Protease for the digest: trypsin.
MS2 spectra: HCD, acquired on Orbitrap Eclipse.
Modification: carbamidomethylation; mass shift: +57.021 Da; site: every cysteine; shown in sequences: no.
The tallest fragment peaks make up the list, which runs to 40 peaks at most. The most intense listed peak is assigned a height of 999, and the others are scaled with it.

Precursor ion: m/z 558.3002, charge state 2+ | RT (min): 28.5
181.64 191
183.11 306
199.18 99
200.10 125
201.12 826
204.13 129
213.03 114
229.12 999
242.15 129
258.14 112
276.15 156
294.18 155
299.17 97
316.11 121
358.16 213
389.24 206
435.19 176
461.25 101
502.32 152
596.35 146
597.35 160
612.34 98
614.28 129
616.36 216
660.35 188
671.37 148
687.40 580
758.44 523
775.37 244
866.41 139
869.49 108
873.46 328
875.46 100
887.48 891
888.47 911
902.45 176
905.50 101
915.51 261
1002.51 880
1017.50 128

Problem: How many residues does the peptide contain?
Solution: 10 residues long.

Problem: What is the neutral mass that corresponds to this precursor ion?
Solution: First m/z − 1.00728, then × 2: 1114.586 Da.

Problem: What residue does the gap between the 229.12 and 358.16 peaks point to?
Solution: A residue mass of 129.04, that of glutamate (E), matches the observed gap of 129.04.

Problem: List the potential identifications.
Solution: LDEAANLIEK
Reliability: 0.99
Also possible: n/a

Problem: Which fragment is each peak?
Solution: b2 (229.12); y8 (887.48); y9 (1002.51); a2 (201.12); y6 (687.40); y7 (758.44); y5 (616.36); b3 (358.16); y3 (389.24); y2 (276.15); y4 (502.32); b6 (614.28); DEA internal (316.11); y2-H2O (258.14); ANL internal (299.17)